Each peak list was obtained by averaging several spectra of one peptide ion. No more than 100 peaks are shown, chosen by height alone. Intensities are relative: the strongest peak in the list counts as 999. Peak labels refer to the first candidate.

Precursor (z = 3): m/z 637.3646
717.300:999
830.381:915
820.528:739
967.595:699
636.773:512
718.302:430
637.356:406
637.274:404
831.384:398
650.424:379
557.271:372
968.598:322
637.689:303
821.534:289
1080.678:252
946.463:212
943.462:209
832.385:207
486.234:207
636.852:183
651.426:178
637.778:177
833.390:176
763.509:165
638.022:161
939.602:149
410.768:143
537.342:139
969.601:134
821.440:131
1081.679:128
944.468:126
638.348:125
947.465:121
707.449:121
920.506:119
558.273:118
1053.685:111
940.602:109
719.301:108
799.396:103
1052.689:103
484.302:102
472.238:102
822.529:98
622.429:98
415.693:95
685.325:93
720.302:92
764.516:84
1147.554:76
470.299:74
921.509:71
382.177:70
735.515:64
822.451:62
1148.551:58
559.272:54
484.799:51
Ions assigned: 486.234 = y4, 557.271 = y5, 717.300 = y6, 830.381 = y7, 415.693 = y7 2+, 943.462 = y8, 472.238 = y8 2+, 1147.554 = y10, 537.342 = b5, 650.424 = b6, 763.509 = b7, 820.528 = b8, 410.768 = b8 2+, 967.595 = b9, 484.302 = b9 2+, 1080.678 = b10, 382.177 = y3-NH3, 622.429 = a6, 735.515 = a7, 939.602 = a9, 1052.689 = a10, 637.356 = prec 3+, 484.799 = b9 2+ iso1, 558.273 = y5 iso1, 559.272 = y5 iso2, 637.689 = prec 3+ iso1, 638.022 = prec 3+ iso2, 638.348 = prec 3+ iso3, 651.426 = b6 iso1, 718.302 = y6 iso1, 719.301 = y6 iso2, 720.302 = y6 iso3, 764.516 = b7 iso1, 821.534 = b8 iso1, 822.529 = b8 iso2, 831.384 = y7 iso1, 832.385 = y7 iso2, 833.390 = y7 iso3, 940.602 = a9 iso1, 944.468 = y8 iso1, 968.598 = b9 iso1, 969.601 = b9 iso2, 1053.685 = a10 iso1, 1081.679 = b10 iso1, 1148.551 = y10 iso1
ID: GLRPLILGFILC[Carbamidomethyl]ASHSR
Confidence: 0.99
Modified residues: carbamidomethylation on C12
Chemical formula: C86H144N26O21S
Calculated monoisotopic mass: 1909.0720 Da
Explained intensity: 81%

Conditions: This one is from Zea mays. Peptides were fragmented with CID.